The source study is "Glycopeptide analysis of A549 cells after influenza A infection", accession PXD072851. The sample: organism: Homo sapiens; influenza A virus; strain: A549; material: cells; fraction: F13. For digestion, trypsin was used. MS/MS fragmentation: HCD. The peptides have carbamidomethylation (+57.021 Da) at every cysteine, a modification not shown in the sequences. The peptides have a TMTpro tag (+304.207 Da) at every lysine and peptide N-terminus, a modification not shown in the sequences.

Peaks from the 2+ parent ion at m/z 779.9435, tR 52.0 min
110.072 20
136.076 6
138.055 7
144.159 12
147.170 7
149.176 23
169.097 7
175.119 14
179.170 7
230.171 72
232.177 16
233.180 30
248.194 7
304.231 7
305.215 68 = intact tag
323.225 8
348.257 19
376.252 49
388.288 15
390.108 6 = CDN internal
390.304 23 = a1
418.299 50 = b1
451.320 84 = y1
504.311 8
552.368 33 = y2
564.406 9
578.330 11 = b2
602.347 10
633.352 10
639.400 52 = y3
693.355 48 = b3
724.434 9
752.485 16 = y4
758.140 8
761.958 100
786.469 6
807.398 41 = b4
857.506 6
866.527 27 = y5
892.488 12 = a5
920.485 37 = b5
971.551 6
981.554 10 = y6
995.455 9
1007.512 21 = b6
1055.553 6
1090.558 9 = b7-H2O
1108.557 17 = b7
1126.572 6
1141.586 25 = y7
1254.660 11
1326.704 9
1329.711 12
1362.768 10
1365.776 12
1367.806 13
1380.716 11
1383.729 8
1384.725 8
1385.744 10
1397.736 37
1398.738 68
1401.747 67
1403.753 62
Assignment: LCDNLSTK
Estimated confidence: firm
Other possibilities: none
PTMs: only the fixed ones; Formula: C54[13C]14H117N13[15N]4O21S; Error: +2.7 ppm; Backbone bonds with an ion: 7 of 7; Observed mass: 1557.872 Da